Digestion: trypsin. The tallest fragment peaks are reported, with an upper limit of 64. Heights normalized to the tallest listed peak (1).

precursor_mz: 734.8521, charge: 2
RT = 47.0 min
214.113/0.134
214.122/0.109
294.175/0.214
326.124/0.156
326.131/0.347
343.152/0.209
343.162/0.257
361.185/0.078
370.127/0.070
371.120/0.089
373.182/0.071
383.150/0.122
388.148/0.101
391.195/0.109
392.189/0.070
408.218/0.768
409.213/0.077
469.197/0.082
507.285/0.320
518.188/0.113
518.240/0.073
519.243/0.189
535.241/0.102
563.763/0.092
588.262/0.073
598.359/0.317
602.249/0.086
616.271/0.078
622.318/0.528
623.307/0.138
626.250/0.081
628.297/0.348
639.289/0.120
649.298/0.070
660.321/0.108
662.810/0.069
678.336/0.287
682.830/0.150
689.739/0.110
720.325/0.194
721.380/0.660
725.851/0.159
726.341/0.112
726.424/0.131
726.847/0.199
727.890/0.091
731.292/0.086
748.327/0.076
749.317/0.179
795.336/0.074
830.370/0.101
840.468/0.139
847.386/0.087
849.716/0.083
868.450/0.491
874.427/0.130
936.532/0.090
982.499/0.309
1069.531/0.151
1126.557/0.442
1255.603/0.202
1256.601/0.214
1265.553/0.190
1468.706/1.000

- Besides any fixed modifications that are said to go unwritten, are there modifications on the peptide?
  The answer is no.

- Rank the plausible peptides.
    NVEGSNFVDVNFK | 99%

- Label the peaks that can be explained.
  b2+ 214.122
b3-NH3+ 326.131
b3+ 343.162
int. NFV 361.185
b4-NH3+ 383.150
int. EGSN 388.148
y3-NH3+ 391.195
y3+ 408.218
b5-H2O+ 469.197
y4+ 507.285
y5+ 622.318
y11++ 628.297
a7+ 720.325
y6+ 721.380
precursor-H2O++ 725.851
precursor-NH3++ 726.341
b7-NH3+ 731.292
b7+ 748.327
b8-NH3+ 830.370
b8+ 847.386
y7+ 868.450
y8+ 982.499
y9+ 1069.531
y10+ 1126.557
y11+ 1255.603
y11+ M+1 1256.601
precursor+ 1468.706